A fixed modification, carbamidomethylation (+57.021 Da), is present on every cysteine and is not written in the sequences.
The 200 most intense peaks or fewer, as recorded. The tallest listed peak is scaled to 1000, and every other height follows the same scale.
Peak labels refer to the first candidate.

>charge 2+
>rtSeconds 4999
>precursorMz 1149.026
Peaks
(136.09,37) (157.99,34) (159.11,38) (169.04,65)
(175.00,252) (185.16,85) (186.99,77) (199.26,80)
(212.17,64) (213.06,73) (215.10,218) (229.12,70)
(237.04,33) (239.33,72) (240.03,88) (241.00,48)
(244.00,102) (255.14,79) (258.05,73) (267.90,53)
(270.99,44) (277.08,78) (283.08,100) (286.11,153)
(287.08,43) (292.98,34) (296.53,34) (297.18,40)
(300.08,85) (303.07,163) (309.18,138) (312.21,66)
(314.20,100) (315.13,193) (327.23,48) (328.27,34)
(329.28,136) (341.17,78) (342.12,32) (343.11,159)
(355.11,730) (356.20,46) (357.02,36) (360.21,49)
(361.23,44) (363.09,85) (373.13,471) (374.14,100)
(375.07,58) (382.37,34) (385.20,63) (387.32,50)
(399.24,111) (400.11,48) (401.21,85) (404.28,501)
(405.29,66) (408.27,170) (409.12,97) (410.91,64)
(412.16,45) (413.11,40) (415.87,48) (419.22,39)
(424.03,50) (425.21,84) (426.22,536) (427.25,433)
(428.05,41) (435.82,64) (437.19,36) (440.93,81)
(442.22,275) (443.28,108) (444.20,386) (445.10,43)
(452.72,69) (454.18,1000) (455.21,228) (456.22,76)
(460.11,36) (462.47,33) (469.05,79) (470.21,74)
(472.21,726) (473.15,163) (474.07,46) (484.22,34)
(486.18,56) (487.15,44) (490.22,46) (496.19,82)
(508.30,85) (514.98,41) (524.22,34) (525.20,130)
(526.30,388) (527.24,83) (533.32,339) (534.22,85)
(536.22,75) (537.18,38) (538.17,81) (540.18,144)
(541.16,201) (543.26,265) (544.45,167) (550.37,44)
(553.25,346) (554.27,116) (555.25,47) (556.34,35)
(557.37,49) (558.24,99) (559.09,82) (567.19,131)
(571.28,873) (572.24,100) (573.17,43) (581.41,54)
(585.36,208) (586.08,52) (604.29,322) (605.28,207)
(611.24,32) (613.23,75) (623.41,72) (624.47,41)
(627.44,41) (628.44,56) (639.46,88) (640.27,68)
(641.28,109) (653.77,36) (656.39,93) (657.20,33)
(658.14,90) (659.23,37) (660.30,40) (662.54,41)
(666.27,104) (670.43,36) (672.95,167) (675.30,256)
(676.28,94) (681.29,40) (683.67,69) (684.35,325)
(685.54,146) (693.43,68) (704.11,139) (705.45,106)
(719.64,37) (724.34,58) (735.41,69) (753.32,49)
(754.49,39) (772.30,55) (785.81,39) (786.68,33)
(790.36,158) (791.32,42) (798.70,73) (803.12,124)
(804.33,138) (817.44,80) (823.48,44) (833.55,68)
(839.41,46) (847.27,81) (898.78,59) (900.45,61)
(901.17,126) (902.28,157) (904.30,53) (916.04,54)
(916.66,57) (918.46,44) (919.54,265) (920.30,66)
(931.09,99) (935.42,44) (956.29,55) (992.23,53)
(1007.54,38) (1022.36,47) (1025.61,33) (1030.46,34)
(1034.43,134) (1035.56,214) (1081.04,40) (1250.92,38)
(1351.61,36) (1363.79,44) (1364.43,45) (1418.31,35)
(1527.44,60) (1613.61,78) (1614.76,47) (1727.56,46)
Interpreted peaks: 175.00 [y1]; 303.07 [y2]; 404.28 [y3]; 533.32 [y4]; 604.29 [y5]; 675.30 [y6]; 790.36 [y7]; 919.54 [y8]; 1034.43 [y9]; 1613.61 [y14]; 186.99 [b2]; 258.05 [b3]; 373.13 [b4]; 472.21 [b5]; 571.28 [b6]; 684.35 [b7]; 286.11 [y2-17]; 169.04 [b2-18]; 240.03 [b3-18]; 355.11 [b4-18]; 454.18 [b5-18]; 553.25 [b6-18]; 666.27 [b7-18]; 753.32 [b8-18]; 159.11 [a2]; 444.20 [a5]; 543.26 [a6]; 656.39 [a7]; 136.09 [imm(Y)]; 356.20 [b4-18 isotope]; 374.14 [b4 isotope]; 405.29 [y3 isotope]; 455.21 [b5-18 isotope]; 473.15 [b5 isotope]; 534.22 [y4 isotope]; 554.27 [b6-18 isotope]; 572.24 [b6 isotope]; 676.28 [y6 isotope]; 685.54 [b7 isotope]; 791.32 [y7 isotope]; 1614.76 [y14 isotope]
Candidate: EGADVVISYLSEDEDAAETQR
Assignment confidence: high
Modified residues: none
Molecular formula: C95H149N25O41
Calculated mass: 2296.0343 Da
Matched intensity: 43%
Precursor neutral mass: 2296.037 Da
Residues the ladder does not order: E1-G2, S8-E12

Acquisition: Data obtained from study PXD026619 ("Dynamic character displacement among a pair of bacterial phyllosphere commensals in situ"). The study covers Rhizobium sp. Leaf68 and Sphingomonas sp. Leaf257. The proteins underwent trypsin digestion. Peptides were fragmented with HCD and the spectra were recorded on Orbitrap Fusion. MS2 resolution: low (0.5 m/z tolerance).